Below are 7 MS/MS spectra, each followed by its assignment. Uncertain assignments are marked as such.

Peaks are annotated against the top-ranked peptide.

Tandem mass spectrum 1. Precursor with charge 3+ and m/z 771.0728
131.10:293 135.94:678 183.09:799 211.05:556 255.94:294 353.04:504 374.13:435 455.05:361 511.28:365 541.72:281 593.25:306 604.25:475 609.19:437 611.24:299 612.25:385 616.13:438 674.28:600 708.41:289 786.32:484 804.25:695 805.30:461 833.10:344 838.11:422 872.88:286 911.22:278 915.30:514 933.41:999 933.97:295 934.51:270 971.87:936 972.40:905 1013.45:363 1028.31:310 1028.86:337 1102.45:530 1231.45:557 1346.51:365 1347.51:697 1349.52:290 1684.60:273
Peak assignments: nothing assigned
Call: unknown

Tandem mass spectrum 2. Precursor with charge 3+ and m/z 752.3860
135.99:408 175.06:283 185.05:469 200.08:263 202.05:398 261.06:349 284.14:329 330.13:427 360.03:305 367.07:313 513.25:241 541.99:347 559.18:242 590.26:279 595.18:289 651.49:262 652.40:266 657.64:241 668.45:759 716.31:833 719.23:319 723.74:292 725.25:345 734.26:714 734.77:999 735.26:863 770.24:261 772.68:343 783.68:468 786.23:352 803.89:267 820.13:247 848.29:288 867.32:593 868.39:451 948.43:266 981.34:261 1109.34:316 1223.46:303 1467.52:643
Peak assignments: nothing assigned
Call: unassigned

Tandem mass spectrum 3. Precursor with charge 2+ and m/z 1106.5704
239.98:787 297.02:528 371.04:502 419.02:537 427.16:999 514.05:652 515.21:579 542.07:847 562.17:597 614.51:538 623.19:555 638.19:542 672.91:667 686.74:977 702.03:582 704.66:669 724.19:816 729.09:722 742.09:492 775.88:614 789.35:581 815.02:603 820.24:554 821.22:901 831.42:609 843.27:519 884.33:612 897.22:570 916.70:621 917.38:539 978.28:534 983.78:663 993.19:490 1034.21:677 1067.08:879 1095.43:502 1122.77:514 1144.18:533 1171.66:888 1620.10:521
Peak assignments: nothing assigned
Call: unknown

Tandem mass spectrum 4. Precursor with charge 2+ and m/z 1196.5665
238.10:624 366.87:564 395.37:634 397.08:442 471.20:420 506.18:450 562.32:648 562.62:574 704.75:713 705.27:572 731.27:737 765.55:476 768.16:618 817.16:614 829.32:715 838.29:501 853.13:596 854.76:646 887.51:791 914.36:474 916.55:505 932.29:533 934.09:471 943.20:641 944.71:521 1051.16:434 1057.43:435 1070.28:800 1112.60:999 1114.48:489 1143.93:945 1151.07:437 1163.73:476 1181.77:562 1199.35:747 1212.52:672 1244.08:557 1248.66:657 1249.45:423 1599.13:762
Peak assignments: nothing assigned
Call: no confident match

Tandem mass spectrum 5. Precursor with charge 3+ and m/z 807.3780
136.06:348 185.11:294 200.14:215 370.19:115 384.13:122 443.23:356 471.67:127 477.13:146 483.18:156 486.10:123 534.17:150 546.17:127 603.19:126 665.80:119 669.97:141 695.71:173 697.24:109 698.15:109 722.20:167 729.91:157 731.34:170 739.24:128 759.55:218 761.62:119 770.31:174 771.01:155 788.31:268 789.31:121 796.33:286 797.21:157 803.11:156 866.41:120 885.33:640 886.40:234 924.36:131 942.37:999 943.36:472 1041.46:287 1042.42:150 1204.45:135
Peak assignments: nothing assigned
Call: unknown

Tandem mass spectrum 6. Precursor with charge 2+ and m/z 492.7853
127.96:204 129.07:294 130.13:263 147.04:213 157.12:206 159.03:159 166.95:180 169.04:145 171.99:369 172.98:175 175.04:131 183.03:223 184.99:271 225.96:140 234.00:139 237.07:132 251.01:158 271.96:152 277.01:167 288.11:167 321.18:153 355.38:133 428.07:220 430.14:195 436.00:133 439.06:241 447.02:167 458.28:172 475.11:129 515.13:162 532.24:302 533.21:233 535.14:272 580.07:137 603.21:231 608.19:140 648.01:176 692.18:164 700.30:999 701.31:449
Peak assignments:
* 175.04 = y1
* 288.11 = y2
* 532.24 = y4
* 603.21 = y5
* 700.30 = y6
* 171.99 = b2
* 701.31 = y6 isotope
Call: GNLPAPFLR [good, 95%]
Monoisotopic mass: 983.5553 Da; Precursor error: +0.8 ppm; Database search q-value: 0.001; Organism: Trichodesmium erythraeum

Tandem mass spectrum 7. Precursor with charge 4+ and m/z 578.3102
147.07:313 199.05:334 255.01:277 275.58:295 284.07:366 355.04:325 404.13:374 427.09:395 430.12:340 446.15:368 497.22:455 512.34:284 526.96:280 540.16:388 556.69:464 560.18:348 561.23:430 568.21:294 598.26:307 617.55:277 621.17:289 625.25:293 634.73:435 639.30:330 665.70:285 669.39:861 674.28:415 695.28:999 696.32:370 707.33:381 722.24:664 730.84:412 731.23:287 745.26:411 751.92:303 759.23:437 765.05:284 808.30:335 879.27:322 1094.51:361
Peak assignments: nothing assigned
Call: unassigned

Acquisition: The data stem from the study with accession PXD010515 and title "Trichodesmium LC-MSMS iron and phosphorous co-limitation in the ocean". Organism(s): Trichodesmium erythraeum IMS101. Enzyme: trypsin. What were the spectra measured on? Orbitrap Fusion. Fragments were measured at unit resolution, so match them within 0.5 m/z.